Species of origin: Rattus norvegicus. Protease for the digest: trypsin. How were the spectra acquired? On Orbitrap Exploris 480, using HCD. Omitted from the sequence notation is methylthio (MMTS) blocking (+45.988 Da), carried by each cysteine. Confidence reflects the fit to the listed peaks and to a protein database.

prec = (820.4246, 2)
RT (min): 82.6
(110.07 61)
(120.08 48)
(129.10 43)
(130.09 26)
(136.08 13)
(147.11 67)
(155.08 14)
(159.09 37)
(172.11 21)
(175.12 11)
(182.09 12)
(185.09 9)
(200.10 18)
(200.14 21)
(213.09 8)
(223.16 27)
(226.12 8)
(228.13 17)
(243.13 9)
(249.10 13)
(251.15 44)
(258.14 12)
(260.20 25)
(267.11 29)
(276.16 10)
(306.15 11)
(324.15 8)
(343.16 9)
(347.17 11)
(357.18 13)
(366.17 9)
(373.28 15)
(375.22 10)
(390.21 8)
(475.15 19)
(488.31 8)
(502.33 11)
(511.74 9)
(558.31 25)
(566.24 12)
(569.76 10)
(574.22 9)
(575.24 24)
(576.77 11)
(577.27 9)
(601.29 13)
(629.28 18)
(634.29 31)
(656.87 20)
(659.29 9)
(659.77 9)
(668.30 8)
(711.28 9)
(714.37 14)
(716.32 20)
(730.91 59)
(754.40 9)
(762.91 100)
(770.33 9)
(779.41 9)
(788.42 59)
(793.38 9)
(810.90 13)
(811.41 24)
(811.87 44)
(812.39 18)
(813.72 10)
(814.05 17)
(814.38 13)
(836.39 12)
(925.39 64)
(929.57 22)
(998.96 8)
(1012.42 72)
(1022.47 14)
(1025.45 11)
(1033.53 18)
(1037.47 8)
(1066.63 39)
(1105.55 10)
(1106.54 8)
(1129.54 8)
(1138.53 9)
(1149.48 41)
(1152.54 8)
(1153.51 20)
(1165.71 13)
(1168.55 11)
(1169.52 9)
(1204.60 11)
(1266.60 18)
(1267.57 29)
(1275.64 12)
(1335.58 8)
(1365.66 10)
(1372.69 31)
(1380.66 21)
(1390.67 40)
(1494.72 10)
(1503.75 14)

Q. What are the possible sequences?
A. DPDM(ox)VHNTVLELIK
Est. probability: 99%
Runners-up: none

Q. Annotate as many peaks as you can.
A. immonium H at 110.07; y(1)-H2O at 129.10; y(1)-NH3 at 130.09; y(1) at 147.11; a(2) at 185.09; b(2) at 213.09; y(2) at 260.20; y(3) at 373.28; b(4) at 475.15; y(4) at 502.33; b(10)^2 at 569.76; b(5) at 574.22; b(11)^2 at 634.29; y(11)^2 at 656.87; b(6) at 711.28; y(12)^2 at 714.37; y(13)-CH4SO^2 at 730.91; y(13)-NH3^2 at 754.40; y(13)^2 at 762.91; p-CH4SO^2 at 788.42; p-H2O^2 at 811.41; y(8) at 929.57; b(9) at 1025.45; y(9) at 1066.63; b(10) at 1138.53; y(10) at 1165.71; b(11) at 1267.57; b(12) at 1380.66

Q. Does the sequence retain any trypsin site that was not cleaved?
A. There are none.

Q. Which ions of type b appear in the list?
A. b2, b4, b5, b6, b9, b10, b11 and b12.